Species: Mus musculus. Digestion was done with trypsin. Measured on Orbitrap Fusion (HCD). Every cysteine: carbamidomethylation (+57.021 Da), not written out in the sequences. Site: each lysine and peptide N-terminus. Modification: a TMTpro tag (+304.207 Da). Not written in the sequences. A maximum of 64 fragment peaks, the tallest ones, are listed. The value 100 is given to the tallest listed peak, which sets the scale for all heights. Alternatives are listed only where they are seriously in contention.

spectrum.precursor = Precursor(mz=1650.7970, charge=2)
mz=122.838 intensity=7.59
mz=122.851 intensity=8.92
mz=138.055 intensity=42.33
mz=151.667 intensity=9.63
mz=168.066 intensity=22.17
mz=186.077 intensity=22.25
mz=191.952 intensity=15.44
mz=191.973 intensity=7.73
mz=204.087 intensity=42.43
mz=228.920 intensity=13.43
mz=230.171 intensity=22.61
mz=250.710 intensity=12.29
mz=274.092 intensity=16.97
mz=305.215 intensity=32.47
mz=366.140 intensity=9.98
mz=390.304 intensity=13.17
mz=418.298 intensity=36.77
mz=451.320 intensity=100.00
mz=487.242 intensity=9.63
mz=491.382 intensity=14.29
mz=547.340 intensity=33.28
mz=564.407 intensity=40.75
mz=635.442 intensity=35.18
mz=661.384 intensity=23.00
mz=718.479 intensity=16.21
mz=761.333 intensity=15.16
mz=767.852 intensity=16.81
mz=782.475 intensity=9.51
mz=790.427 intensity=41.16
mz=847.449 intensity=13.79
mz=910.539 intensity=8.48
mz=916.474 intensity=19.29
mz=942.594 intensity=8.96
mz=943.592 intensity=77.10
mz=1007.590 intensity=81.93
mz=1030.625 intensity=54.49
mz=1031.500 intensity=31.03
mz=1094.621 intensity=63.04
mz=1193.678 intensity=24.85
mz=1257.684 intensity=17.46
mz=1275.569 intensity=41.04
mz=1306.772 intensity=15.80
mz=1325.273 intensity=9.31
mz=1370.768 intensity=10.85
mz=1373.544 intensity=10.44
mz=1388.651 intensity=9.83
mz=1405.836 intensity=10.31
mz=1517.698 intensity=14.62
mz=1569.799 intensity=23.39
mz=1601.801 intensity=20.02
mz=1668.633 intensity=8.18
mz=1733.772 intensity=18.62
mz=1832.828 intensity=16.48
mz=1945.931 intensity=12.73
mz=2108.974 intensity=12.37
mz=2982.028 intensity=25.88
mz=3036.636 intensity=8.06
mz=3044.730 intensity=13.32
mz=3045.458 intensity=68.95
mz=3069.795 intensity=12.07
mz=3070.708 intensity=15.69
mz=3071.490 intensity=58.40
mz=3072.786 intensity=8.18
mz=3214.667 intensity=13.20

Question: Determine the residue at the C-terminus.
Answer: Lysine, i.e. K.

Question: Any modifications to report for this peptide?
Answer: Yes, as follows: phosphorylation on S6 and oxidation on M20.

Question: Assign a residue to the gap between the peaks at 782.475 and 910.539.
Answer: A difference of 128.064 is observed; it matches glutamine (Q), residue mass 128.059.

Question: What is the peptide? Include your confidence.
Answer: LENEGS(+79.97)DEDIETDVLYSPQM(+15.99)ALK
Confidence: almost certain

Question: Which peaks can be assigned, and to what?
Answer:
451.320 → y1
564.407 → y2
635.442 → y3
782.475 → y4
910.539 → y5
1007.590 → y6
1094.621 → y7
1257.684 → y8
1370.768 → y9
418.298 → b1
547.340 → b2
661.384 → b3
790.427 → b4
847.449 → b5
1373.544 → b9
718.479 → y4-CH4SO
943.592 → y6-CH4SO
1030.625 → y7-CH4SO
1193.678 → y8-CH4SO
1306.772 → y9-CH4SO
1405.836 → y10-CH4SO
916.474 → b6-H3PO4
1031.500 → b7-H3PO4
1275.569 → b9-H3PO4
1388.651 → b10-H3PO4
1517.698 → b11-H3PO4
1733.772 → b13-H3PO4
1832.828 → b14-H3PO4
1945.931 → b15-H3PO4
2108.974 → b16-H3PO4
390.304 → a1
1601.801 → p-H3PO4²⁺
305.215 → whole tag

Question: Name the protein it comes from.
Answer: Protein O-GlcNAcase (Oga, Q9EQQ9), residues 359 to 381.

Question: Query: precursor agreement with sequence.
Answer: The error is +4.3 ppm, given a calculated m/z of 1650.7899.

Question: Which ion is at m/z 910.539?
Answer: The peak at m/z 910.539 is assigned to y5, which represents the last 5 residues (QMALK), charge 1+.